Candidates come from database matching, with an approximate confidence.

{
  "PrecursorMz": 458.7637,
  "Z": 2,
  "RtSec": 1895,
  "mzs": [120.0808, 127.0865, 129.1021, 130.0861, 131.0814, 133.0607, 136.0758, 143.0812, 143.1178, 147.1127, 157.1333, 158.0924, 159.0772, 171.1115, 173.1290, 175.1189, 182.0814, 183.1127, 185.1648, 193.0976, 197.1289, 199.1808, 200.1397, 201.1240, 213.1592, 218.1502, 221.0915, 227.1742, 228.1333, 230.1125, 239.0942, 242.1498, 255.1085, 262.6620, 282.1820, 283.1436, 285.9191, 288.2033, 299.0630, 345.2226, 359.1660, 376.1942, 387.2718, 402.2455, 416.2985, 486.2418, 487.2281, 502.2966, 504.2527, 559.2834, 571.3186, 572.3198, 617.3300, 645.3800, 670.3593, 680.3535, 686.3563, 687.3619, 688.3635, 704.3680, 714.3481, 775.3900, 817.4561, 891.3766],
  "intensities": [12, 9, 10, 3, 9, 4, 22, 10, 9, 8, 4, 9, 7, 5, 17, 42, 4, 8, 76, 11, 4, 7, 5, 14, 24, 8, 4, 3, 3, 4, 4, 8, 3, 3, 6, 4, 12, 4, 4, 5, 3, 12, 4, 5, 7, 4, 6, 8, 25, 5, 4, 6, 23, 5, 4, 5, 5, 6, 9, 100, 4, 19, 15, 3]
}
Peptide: VLSLQSNR (confidence 0.99)
PTMs: none
Monoisotopic mass: 915.5138 Da
Mass error: -1.0 ppm
Backbone bonds with an ion: 5 of 7
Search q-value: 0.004
Precursor neutral mass: 915.513 Da
Assignments: y6 = 704.3680; a2 = 185.1648; y1 = 175.1189; y4 = 504.2527; b2 = 213.1592; internal LS-28 = 173.1290; y7 = 817.4561; internal LS = 201.1240; y3 = 376.1942; y1-17 = 158.0924; internal LS-18 = 183.1127; internal LQ = 242.1498; b3-18 = 282.1820; y4-17 = 487.2281; y6-18 = 686.3563; y4-18 = 486.2418; y3-17 = 359.1660

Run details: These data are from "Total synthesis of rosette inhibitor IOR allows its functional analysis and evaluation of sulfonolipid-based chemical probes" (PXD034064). For digestion, trypsin was used.